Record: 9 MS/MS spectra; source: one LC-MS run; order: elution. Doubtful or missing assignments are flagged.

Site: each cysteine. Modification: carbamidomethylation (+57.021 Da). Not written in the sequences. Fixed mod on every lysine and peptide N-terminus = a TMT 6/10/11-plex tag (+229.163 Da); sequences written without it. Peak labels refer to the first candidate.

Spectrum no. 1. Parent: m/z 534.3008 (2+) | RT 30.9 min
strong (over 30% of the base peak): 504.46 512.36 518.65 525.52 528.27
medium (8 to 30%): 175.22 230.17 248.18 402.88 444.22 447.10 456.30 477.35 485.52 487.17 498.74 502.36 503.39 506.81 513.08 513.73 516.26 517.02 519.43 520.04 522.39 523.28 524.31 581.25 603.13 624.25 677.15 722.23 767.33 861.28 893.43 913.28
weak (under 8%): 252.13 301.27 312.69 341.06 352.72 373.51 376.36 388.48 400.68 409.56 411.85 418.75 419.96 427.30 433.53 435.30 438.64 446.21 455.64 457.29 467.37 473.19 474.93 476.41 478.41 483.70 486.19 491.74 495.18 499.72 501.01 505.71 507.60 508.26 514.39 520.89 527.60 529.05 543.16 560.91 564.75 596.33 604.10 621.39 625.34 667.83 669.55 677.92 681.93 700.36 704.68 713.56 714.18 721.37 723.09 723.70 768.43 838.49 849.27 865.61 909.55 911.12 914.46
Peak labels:
* 525.52 = p-H2O++
* 624.25 = b3+
* 487.17 = b2+
* 444.22 = y4+
* 767.33 = y6+
* 893.43 = b6+
* 581.25 = y5+
* 175.22 = y1+
* 301.27 = b1+
* 625.34 = b3+ iso1
* 596.33 = a3+
* 768.43 = y6+ iso1
* 721.37 = b4+
Putative peptide: AWHPTAR
Certainty: 0.95

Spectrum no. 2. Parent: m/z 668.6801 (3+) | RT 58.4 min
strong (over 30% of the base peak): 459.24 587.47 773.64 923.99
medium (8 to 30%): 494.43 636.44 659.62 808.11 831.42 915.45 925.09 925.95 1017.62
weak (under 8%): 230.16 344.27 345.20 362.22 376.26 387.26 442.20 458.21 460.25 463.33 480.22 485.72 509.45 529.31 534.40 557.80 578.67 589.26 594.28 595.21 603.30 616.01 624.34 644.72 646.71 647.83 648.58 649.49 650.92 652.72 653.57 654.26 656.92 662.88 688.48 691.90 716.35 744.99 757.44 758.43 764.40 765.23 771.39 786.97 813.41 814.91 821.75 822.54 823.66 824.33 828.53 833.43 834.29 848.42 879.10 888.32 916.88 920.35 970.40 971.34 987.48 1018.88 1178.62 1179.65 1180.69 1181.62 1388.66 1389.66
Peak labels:
* 773.64 = y11++
* 459.24 = b2+
* 587.47 = y7++
* 831.42 = b6+
* 494.43 = b7++
* 1017.62 = y6+
* 594.28 = y3+
* 463.33 = y2+
* 757.44 = y4+
* 460.25 = b2+ iso1
* 344.27 = b1+
* 764.40 = y11-H2O++
* 442.20 = b2-NH3+
* 376.26 = y1+
* 603.30 = b4+
* 716.35 = b5+
* 758.43 = y4+ iso1
* 595.21 = y3+ iso1
* 987.48 = b7+
Putative peptide: NN[+0.9840]GSLDRPYYMSK
Certainty: 0.98

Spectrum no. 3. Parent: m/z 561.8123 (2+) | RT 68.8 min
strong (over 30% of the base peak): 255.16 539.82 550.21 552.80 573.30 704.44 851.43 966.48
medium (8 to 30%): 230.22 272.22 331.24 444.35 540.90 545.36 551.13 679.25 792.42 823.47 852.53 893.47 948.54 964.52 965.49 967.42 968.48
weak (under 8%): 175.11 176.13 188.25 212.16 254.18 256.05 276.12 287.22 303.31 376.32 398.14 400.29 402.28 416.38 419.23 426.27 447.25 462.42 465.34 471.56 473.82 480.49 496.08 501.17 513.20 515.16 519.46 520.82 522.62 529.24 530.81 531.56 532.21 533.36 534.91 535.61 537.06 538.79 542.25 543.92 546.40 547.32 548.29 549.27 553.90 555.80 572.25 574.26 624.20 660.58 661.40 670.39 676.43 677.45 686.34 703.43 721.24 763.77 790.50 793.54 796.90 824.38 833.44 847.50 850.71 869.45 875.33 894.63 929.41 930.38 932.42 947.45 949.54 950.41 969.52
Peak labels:
* 550.21 = y4+
* 851.43 = b5+
* 573.30 = b3+
* 704.44 = b4+
* 552.80 = p-H2O++
* 255.16 = y2-NH3+
* 792.42 = y6+
* 444.35 = b2+
* 331.24 = b1+
* 545.36 = a3+
* 823.47 = a5+
* 679.25 = y5+
* 551.13 = y4+ iso1
* 272.22 = y2+
* 852.53 = b5+ iso1
* 948.54 = b6+
* 175.11 = y1+
* 402.28 = y3-NH3+
* 419.23 = y3+
* 574.26 = b3+ iso1
* 303.31 = a1+
* 416.38 = a2+
* 793.54 = y6+ iso1
* 676.43 = a4+
* 426.27 = b2-H2O+
* 833.44 = b5-H2O+
* 949.54 = b6+ iso1
* 661.40 = y5-H2O+
Putative peptide: TLEMFPR
Certainty: 0.99

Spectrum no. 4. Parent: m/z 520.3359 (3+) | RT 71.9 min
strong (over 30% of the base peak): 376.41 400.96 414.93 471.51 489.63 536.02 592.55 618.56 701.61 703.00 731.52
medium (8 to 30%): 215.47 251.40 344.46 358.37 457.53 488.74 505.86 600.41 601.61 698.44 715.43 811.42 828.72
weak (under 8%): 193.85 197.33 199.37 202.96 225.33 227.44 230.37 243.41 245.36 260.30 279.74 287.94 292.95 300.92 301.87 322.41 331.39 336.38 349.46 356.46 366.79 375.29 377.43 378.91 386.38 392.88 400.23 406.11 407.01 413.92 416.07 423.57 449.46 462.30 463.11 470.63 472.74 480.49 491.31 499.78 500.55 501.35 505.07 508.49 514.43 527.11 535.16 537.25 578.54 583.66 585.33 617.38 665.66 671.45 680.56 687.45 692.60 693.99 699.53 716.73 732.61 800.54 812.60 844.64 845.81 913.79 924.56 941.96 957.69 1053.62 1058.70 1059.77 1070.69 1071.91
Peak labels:
* 536.02 = b7++
* 489.63 = y2+
* 471.51 = y2-H2O+ or y6-H2O++
* 376.41 = y1+
* 400.96 = b5++
* 592.55 = b8++
* 828.72 = y5-H2O+
* 601.61 = y8++
* 600.41 = b3+
* 377.43 = y1+ iso1
* 1070.69 = b7+
* 800.54 = b5+
* 957.69 = b6+
Putative peptide: QEIISR[+0.9840]ILK
Certainty: 0.70

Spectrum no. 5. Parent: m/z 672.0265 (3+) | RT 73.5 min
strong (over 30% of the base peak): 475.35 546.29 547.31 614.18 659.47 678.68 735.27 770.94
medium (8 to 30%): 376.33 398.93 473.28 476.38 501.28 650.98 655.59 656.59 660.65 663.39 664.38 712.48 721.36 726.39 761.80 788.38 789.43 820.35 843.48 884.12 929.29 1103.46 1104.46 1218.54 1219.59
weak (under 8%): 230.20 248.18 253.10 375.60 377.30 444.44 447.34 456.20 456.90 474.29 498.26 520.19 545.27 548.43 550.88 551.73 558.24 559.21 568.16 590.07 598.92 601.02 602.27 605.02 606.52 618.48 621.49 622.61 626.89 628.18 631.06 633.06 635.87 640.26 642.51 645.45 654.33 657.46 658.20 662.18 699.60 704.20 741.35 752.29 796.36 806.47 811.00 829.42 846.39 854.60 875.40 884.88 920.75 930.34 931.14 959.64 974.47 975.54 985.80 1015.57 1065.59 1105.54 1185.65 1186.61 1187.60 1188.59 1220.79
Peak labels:
* 546.29 = y3+
* 735.27 = b10++
* 678.68 = b9++
* 475.35 = y2+
* 659.47 = y4+
* 614.18 = y8++
* 547.31 = y3+ iso1
* 376.33 = y1+
* 788.38 = b5+
* 820.35 = b12++
* 1218.54 = b8+
* 789.43 = b5+ iso1
* 398.93 = y5++
* 476.38 = y2+ iso1
* 1103.46 = b7+
* 377.30 = y1+ iso1
* 974.47 = b6+
Putative peptide: N[+0.9840]LTNDWEDHLAVK
Certainty: 0.55
Could also be: NLTN[+0.9840]DWEDHLAVK (prob. 0.35)

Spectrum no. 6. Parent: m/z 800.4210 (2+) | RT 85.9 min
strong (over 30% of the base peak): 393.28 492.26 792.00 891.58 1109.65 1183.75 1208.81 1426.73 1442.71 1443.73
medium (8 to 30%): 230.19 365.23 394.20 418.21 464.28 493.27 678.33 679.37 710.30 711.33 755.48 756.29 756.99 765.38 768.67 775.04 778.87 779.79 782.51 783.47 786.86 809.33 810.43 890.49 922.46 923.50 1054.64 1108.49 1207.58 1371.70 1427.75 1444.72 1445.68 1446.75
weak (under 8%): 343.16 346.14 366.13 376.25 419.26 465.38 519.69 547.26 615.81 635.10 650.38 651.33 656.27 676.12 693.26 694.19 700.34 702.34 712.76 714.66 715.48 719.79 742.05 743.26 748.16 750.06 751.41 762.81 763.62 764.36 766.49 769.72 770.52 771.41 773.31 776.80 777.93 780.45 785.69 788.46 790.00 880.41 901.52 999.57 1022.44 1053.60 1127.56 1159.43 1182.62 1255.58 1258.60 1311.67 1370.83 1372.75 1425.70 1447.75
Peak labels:
* 393.28 = b1+
* 492.26 = b2+
* 678.33 = b3+
* 890.49 = b5+
* 710.30 = y5+
* 1108.49 = y8+
* 365.23 = a1+
* 418.21 = y3+
* 922.46 = y7+
* 493.27 = b2+ iso1
* 394.20 = b1+ iso1
* 1207.58 = y9+
* 809.33 = y6+
* 464.28 = a2+
* 1182.62 = b7+
* 1425.70 = b9+
* 1053.60 = b6+
* 693.26 = y5-NH3+
* 650.38 = a3+
* 419.26 = y3+ iso1
* 547.26 = y4+
Putative peptide: YVWLVYEQDR
Certainty: 0.99

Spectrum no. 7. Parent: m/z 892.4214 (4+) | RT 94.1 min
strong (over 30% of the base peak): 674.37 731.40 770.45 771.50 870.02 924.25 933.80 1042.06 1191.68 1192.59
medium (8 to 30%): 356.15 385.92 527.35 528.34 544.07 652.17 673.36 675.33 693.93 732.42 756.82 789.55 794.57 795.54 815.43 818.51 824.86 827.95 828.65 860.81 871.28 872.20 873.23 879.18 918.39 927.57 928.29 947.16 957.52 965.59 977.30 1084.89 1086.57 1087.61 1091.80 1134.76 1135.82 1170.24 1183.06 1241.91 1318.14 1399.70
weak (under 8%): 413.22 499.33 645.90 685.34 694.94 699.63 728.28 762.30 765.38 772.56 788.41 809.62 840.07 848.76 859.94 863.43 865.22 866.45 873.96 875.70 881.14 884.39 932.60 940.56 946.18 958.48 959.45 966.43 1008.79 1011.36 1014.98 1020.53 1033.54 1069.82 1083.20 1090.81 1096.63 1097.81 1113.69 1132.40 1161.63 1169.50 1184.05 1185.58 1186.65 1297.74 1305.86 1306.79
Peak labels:
* 770.45 = y7+
* 1191.68 = y21++
* 731.40 = b5+
* 771.50 = y7+ iso1
* 674.37 = b4+
* 527.35 = b3+
* 1134.76 = y20++
* 1086.57 = b8+
* 673.36 = y6+
* 385.92 = y7++
* 675.33 = b4+ iso1
* 947.16 = b16-H2O++
* 732.42 = b5+ iso1
* 528.34 = b3+ iso1
* 1087.61 = b8+ iso1
* 957.52 = b7+
* 1185.58 = b9+
* 958.48 = b7+ iso1
* 499.33 = a3+
Putative peptide: SPIFGPEEVNSVEGNSVSITCYYPPTSVNR with a calcium ion in place of two protons (+37.947 Da) (unlocalised)
Certainty: 0.40

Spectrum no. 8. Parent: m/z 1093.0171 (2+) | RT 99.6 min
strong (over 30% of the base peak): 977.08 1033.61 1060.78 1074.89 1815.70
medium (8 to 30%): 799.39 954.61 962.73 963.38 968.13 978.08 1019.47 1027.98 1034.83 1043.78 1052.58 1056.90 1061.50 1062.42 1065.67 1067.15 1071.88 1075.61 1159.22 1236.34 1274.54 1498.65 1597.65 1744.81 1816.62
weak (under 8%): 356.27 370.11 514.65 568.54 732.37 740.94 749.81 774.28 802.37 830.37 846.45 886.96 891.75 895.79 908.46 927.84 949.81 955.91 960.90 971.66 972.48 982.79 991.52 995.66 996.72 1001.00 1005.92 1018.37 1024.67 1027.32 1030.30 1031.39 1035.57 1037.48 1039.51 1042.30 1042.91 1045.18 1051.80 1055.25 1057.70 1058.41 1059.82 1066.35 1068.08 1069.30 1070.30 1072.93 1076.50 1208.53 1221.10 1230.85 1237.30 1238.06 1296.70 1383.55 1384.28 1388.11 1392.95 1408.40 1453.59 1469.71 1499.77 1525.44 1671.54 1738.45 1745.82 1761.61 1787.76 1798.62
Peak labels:
* 977.08 = b16++ or b7+
* 1033.61 = b17++
* 1815.70 = b15+
* 1498.65 = b12+
* 1236.34 = b10+
* 1816.62 = b15+ iso1
* 1597.65 = b13+
* 1744.81 = b14+
* 846.45 = b6+
* 1745.82 = b14+ iso1
* 1499.77 = b12+ iso1
* 1237.30 = b10+ iso1
* 732.37 = b5+
* 1383.55 = b11+
* 802.37 = y7+
* 1798.62 = b15-NH3+
* 370.11 = y3+
* 1787.76 = a15+
* 1671.54 = y15+
* 1453.59 = y13+
Putative peptide: VGQSMNMGSDFDVFAHIT
Certainty: 0.99

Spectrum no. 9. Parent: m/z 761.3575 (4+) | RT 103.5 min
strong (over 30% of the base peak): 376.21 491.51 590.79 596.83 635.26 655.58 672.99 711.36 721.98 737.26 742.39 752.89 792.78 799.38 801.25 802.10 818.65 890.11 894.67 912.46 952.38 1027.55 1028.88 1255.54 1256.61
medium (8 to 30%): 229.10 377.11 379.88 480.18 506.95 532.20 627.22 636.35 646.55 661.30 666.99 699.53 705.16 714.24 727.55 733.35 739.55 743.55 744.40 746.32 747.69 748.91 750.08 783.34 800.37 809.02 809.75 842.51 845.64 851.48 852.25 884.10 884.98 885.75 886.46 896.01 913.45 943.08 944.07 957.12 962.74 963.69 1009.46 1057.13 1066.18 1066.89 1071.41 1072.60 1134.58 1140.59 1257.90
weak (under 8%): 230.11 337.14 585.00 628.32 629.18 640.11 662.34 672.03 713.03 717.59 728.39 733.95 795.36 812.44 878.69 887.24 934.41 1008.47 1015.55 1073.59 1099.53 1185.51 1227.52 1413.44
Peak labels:
* 952.38 = y15++
* 376.21 = y1+
* 1027.55 = b7+
* 894.67 = y14++
* 742.39 = b4+
* 491.51 = y2+
* 799.38 = b5+
* 1255.54 = b9+
* 1256.61 = b9+ iso1
* 912.46 = b6+
* 801.25 = y13++
* 1066.18 = y17++
* 377.11 = y1+ iso1
* 743.55 = b4+ iso1
* 800.37 = b5+ iso1
* 943.08 = y15-H2O++
* 627.22 = b3+
* 886.46 = b12++
* 1009.46 = b7-H2O+
* 379.88 = y5++
* 1140.59 = b8+
* 1071.41 = b16++
* 913.45 = b6+ iso1
* 661.30 = y4+
* 480.18 = b2+
* 845.64 = y6+
* 1008.47 = y16++
* 628.32 = b3+ iso1
Putative peptide: YSFDGLDLDWEYPGSQGSPAVDK with a calcium ion in place of two protons (+37.947 Da); the site is not settled
Certainty: 0.90

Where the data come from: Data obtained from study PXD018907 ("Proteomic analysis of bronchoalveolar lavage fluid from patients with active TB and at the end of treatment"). Biological source: Homo sapiens. BALF supernatant filtered, concentrated, albumin/IgG depleted, acetone precipitated, FASP trypsin digestion, TMT 10-plex labelling, pooled, C18 StageTip high-pH fractionation (10 fractions); nanoLC C18, Orbitrap Fusion Lumos, positive DDA SPS-MS3. Digestion: trypsin. The instrument in this experiment was Orbitrap Fusion Lumos; ions were fragmented by CID. Fragment tolerance: 0.5 m/z.